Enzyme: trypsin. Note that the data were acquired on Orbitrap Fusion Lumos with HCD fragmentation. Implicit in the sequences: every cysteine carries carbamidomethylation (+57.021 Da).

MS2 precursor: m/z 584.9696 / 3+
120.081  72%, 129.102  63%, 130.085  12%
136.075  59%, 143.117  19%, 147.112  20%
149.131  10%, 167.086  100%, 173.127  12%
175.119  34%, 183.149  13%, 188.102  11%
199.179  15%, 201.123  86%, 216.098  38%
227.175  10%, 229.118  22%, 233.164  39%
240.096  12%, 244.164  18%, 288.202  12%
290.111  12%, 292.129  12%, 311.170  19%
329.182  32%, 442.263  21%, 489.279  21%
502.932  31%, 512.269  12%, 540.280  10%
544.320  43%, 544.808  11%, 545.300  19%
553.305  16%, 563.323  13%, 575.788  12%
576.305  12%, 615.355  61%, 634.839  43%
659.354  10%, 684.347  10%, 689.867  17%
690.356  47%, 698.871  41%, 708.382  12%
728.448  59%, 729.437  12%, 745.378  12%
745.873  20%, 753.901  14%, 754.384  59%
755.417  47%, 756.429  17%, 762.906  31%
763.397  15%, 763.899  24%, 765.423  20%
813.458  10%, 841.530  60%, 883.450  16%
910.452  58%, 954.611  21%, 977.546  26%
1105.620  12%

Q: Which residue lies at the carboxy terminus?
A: Arginine (R).

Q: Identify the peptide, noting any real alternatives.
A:
1. DLQQYQSQAKQLFR, 0.99

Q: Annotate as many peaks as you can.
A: 120.081 = immonium F | 136.075 = immonium Y | 175.119 = y1 | 201.123 = a2 | 229.118 = b2 | 329.182 = a3 | 489.279 = y8^2+ | 553.305 = y9^2+ | 563.323 = y4 | 634.839 = y10^2+ | 689.867 = y11-H2O^2+ | 690.356 = y11-NH3^2+ | 698.871 = y11^2+ | 753.901 = y12-H2O^2+ | 754.384 = y12-NH3^2+ | 762.906 = y12^2+ | 977.546 = y8 | 1105.620 = y9

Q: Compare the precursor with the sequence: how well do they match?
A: The calculated m/z equals 584.9724; accordingly, the error equals -4.8 ppm.

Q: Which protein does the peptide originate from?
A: Vesicle-trafficking protein SEC22b (SEC22B, O75396), residues 29 to 42.

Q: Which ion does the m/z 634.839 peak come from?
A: That peak, m/z 634.839, is y10^2+: the last 10 residues (YQSQAKQLFR), charge 2+.